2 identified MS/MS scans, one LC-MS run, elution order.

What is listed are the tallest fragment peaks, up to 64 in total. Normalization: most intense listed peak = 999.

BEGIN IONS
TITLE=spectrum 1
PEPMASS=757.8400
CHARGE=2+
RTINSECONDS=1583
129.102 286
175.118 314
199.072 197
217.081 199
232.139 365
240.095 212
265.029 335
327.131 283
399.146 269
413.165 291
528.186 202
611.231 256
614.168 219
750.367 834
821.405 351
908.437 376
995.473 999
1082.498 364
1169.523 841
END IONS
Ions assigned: y1+ = 175.118; int. SE-H2O = 199.072; int. SE = 217.081; b4-H2O+ = 327.131; y8+ = 750.367; y9+ = 821.405; y10+ = 908.437; y11+ = 995.473; y12+ = 1082.498; y13+ = 1169.523
Likeliest peptide: AGSESSSSAGSSGSLSR at M+1 [very likely]
Mods: none
Theoretical neutral mass: 1512.6652 Da
Share of listed intensity explained: 66%
Cleavages seen: 7 of 16
Precursor neutral mass: 1513.665 Da (M+1 peak)

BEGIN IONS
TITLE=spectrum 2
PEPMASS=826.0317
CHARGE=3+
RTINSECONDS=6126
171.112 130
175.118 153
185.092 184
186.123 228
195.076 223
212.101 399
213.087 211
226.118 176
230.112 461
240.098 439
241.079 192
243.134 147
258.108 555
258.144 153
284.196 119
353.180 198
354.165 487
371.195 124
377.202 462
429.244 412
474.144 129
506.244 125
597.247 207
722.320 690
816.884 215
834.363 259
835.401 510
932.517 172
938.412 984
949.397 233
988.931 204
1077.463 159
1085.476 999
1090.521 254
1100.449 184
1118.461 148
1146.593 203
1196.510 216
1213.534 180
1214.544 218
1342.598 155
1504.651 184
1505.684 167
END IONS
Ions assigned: a2+ = 230.112; b2-H2O+ = 240.098; b2-NH3+ = 241.079; int. EL = 243.134; b2+ = 258.108; y2-H2O+ = 258.144; b3-H2O+ = 353.180; b3-NH3+ = 354.165; b3+ = 371.195; y3+ = 377.202; int. EDND = 474.144; y4+ = 506.244; b5-H2O+ = 597.247; y6+ = 722.320; y13++ = 816.884; y7+ = 835.401; y8+ = 938.412; y16++ = 988.931; y9+ = 1085.476; b9-NH3+ = 1118.461; y10-NH3+ = 1196.510; y10+ = 1213.534; y10+ 13C = 1214.544; y12+ = 1504.651
Likeliest peptide: QELEDNDKYQQFCLSEETEK [near certain]
Mods: none
Theoretical neutral mass: 2475.0748 Da
Share of listed intensity explained: 67%
Cleavages seen: 12 of 19
Precursor neutral mass: 2475.073 Da

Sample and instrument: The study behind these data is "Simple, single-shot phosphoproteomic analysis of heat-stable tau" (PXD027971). The study covers Macaca mulatta and Rattus norvegicus. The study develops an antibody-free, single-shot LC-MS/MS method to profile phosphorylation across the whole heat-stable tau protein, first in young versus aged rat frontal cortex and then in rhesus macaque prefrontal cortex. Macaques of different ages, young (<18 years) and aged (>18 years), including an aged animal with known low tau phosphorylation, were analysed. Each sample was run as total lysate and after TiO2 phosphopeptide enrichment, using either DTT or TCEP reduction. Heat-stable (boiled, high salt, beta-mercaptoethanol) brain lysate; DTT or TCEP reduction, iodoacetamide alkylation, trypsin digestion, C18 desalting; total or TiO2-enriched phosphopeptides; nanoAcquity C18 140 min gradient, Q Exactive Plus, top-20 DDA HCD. Digested with trypsin.